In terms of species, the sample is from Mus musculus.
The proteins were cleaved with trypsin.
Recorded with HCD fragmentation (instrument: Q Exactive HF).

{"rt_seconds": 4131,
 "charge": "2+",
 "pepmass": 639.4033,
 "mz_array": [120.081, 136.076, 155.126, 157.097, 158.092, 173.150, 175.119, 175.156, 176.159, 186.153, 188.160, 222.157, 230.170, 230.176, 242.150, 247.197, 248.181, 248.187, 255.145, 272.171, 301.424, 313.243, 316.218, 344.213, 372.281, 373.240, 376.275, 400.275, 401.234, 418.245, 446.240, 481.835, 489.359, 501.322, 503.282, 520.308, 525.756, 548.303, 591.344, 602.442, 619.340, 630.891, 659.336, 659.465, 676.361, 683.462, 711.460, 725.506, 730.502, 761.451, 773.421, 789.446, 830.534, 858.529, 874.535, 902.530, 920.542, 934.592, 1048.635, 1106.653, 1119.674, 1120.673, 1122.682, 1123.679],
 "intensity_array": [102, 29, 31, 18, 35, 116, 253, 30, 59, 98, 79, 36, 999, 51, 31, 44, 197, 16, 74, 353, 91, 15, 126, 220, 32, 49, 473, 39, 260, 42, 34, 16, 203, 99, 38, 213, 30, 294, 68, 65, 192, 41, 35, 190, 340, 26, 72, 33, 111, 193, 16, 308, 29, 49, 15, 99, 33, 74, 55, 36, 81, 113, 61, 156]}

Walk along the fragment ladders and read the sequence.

The neutral mass calculated from the precursor m/z 639.4033 and charge 2+ is 1276.792 Da.

y ladder from the C-terminus, baseline water + proton = 19.018:
y1 376.275: +357.257 = K(+229.16)
y2 489.359: +113.084 = L/I
y3 602.442: +113.083 = L/I
y4 659.465: +57.023 = G
y5 730.502: +71.037 = A
y7 934.592: +204.090 = possibly F + G
Beyond the last y ion, up to the whole peptide (MH+): 343.21 = N with the terminal +229.16

We read the b series from the N-terminus, starting from a proton (1.007):
b1 344.213: +343.206 = N with the terminal +229.16
b2 401.234: +57.021 = G
b3 548.303: +147.069 = F
b4 619.340: +71.037 = A
b5 676.361: +57.021 = G
b6 789.446: +113.085 = L/I
b7 902.530: +113.084 = L/I
From the final b ion to the whole peptide (MH+ minus water): 357.26 = K(+229.16)

The assignment is (tmt)-NGFAGLIK(tmt), and calculation gives its mass as 1276.791 Da. These steps cannot tell L from I.

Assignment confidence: confident
Fragment annotation: {"Imm-F": 120.081, "whole tag": 230.170, "int AGL": 242.150, "a1": 316.218, "b1": 344.213, "a2": 373.240, "y1": 376.275, "b2": 401.234, "y2": 489.359, "a3": 520.308, "b3": 548.303, "a4": 591.344, "y3": 602.442, "b4": 619.340, "prec-NH3^2": 630.891, "b5-NH3": 659.336, "y4": 659.465, "b5": 676.361, "y5": 730.502, "a6": 761.451, "b6": 789.446, "a7": 874.535, "b7": 902.530, "y7": 934.592}